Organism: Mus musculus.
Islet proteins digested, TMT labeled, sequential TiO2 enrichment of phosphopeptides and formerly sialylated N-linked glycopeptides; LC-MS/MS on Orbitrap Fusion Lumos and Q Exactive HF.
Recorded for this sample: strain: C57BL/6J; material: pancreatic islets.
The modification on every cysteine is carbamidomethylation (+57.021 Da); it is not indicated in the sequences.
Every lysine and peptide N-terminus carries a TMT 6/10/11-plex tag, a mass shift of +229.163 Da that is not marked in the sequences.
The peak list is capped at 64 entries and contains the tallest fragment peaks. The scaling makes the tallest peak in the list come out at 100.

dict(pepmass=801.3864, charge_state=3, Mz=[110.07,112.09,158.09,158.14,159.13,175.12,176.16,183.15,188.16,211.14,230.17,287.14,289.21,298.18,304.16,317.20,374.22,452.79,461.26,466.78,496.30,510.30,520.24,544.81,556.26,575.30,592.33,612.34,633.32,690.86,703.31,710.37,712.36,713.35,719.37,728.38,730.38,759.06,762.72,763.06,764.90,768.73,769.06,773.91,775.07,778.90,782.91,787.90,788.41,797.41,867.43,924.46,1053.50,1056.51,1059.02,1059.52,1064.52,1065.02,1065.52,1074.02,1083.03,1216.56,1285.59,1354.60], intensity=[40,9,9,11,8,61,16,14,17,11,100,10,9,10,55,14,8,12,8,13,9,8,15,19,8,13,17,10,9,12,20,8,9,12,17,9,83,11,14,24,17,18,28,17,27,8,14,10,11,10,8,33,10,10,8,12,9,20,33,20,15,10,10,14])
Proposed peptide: SGSNKSS[Phospho]YEGHPLSEER
Posterior probability: 95%
Mods: phosphorylation on S7 | Chemical formula: C92[13C]8H159N26[15N]2O38P | Cleavages seen: 15 of 16 | Protein match: Secretogranin-1 (Chgb, P16014) | Organism: Mus musculus | Neutral mass: 2401.137 Da
Matched peaks:
110.07,immonium H
112.09,immonium R-NH3
158.09,y1-NH3
175.12,y1
183.15,int(PL-CO)
211.14,int(PL)
230.17,intact tag
287.14,y2-NH3
289.21,a1
298.18,int(PLS)
304.16,y2
317.20,b1
374.22,b2
461.26,b3
466.78,b5^2
510.30,b6^2
520.24,y4
544.81,b7-H3PO4^2
556.26,int(PLSEE)
575.30,b4
633.32,y5
690.86,b9-H3PO4^2
712.36,y6-H2O
713.35,y6-NH3
719.37,b10-H3PO4^2
730.38,y6
768.73,parent-H3PO4^3
769.06,parent-H3PO4^3+i
787.90,b11-H3PO4^2
788.41,b11-H3PO4^2+i
867.43,y7
924.46,y8
1053.50,y9
1216.56,y10
1285.59,y11-H3PO4